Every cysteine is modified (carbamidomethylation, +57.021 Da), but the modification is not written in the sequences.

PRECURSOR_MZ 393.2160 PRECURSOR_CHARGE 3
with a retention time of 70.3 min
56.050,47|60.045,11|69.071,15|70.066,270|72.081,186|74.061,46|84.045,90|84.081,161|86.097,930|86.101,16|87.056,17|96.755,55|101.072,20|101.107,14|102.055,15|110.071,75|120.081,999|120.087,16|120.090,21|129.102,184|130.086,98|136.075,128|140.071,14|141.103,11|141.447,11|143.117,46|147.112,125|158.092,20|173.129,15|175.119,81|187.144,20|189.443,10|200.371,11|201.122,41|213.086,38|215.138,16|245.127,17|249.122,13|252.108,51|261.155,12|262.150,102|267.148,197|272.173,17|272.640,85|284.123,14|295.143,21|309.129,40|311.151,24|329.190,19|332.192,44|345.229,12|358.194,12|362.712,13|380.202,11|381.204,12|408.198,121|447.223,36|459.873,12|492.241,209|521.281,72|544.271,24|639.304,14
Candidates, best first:
- NHGVILPDANK: 99%
PTMs: none | Chemical formula: C51H84N16O16 | Backbone bonds with an ion: 9 of 10 | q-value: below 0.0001 | Protein match: methylmalonate-semialdehyde dehydrogenase (CoA acylating) (TRIADDRAFT_36962, B3RL88) | Location: 261-271 | Observed mass: 1176.626 Da | Stretches of unproven order: N1-H2
Peak labels:
- 147.112: y1
- 74.061: y1 2+
- 261.155: y2
- 332.192: y3
- 447.223: y4
- 544.271: y5
- 272.640: y5 2+
- 252.108: b2
- 309.129: b3
- 408.198: b4
- 521.281: b5
- 129.102: y1-H2O
- 130.086: y1-NH3
- 87.056: a1
- 380.202: a4
- 213.086: int PD
- 284.123: int PDA
- 70.066: P immonium
- 72.081: V immonium
- 84.081: K-NH3 immonium
- 86.097: L/I immonium
- 101.107: K immonium
- 110.071: H immonium

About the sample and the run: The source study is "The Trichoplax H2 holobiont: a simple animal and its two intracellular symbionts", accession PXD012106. Sample organism: Trichoplax sp. H2. Sample details: material: whole animals. Peptides were produced with trypsin as the protease. Acquisition: HCD on Q Exactive.